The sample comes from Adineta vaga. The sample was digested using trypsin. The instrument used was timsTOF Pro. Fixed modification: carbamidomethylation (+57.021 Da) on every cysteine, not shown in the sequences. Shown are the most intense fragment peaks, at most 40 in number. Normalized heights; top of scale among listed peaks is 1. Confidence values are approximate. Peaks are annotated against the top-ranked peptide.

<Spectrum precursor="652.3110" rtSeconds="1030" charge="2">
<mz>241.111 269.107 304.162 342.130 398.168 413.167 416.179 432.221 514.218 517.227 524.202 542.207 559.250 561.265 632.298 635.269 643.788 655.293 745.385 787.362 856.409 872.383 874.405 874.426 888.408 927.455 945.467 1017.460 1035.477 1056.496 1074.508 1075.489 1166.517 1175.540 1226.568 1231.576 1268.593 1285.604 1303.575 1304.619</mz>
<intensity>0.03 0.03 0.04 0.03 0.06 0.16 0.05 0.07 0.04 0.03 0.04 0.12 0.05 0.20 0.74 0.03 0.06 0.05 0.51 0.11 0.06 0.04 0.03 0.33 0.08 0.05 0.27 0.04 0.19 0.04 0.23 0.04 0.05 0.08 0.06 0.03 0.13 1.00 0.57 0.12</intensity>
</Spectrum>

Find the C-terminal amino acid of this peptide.
Residue: arginine (R).

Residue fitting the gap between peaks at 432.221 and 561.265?
The spacing comes out at 129.044. That corresponds to glutamate (E), residue mass 129.043.

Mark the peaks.
304.162 -> y2, 432.221 -> y3, 561.265 -> y4, 632.298 -> y5, 745.385 -> y6, 874.426 -> y7, 945.467 -> y8, 1074.508 -> y9, 856.409 -> y7-H2O, 927.455 -> y8-H2O, 1056.496 -> y9-H2O, 342.130 -> b3-NH3, 413.167 -> b4-NH3, 542.207 -> b5-NH3, 655.293 -> b6-NH3

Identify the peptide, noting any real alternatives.
QTEAEIAEQER (very strong, 99%)
Probable co-eluting peptide: HMFTPEEEQR, charge 2, m/z 652.29; its peaks: 269.107 -> b2, 517.227 -> b4, 787.362 -> y6, 888.408 -> y7, 1035.477 -> y8, 1166.517 -> y9